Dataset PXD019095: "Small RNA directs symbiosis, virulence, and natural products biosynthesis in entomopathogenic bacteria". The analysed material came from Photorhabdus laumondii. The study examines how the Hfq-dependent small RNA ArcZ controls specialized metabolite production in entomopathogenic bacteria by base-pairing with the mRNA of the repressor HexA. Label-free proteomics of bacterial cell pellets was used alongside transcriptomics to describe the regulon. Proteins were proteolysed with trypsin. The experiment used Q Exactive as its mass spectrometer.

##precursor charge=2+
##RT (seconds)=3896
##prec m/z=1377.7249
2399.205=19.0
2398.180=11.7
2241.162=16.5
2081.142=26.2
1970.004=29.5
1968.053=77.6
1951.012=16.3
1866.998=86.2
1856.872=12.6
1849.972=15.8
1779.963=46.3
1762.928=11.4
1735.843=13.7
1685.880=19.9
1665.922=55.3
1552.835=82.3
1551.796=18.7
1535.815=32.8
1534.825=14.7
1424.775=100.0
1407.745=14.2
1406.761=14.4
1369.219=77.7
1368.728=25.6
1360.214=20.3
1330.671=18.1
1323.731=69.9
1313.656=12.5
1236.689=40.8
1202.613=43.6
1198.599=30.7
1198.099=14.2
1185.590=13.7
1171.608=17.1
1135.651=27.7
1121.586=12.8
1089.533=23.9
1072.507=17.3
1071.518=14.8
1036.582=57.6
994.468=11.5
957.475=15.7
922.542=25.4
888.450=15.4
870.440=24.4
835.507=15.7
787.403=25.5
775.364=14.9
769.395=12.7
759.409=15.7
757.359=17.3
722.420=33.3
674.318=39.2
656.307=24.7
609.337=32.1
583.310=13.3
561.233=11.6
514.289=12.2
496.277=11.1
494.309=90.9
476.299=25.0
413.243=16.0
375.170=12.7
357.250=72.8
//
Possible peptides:
1. IGIETC[Carbamidomethyl]LTSNLQTSTVNSLLDHPLK (almost certain, 99%)
Formula: C118H200N32O41S; Precursor error: +3.0 ppm; Protein match: Adenosine deaminase (add, Q7N4H5); Protein's organism: Photorhabdus laumondii; Observed mass: 2753.435 Da
Assigned peaks: 1424.775 (y13), 494.309 (y4), 1866.998 (y17), 1552.835 (y14), 1369.219 (precursor-NH3++), 1968.053 (y18), 357.250 (y3), 1323.731 (y12), 1036.582 (y9), 1665.922 (y15), 1779.963 (y16), 1202.613 (b11), 1236.689 (y11), 674.318 (b6), 722.420 (y6), 1535.815 (y14-NH3), 609.337 (y5), 1135.651 (y10), 2081.142 (y19), 1368.728 (precursor-H2O++), 787.403 (b7), 922.542 (y8), 476.299 (y4-H2O), 656.307 (b6-H2O), 870.440 (b8-H2O), 1089.533 (b10), 2399.205 (b22 isotope), 1330.671 (b12), 1072.507 (b10-NH3), 1171.608 (y21++), 2241.162 (y20), 1951.012 (y18-NH3), 413.243 (b4), 1849.972 (y17-NH3), 835.507 (y7), 957.475 (b9-H2O), 759.409 (a7), 888.450 (b8), 1071.518 (b10-H2O), 1534.825 (y14-H2O), 1406.761 (y13-H2O), 1407.745 (y13-NH3), 1185.590 (b11-NH3), 375.170 (TC[Carbamidomethyl]L internal), 769.395 (b7-H2O), 1313.656 (b12-NH3), 514.289 (b5), 2398.180 (b22), 1762.928 (y16-NH3), 496.277 (b5-H2O)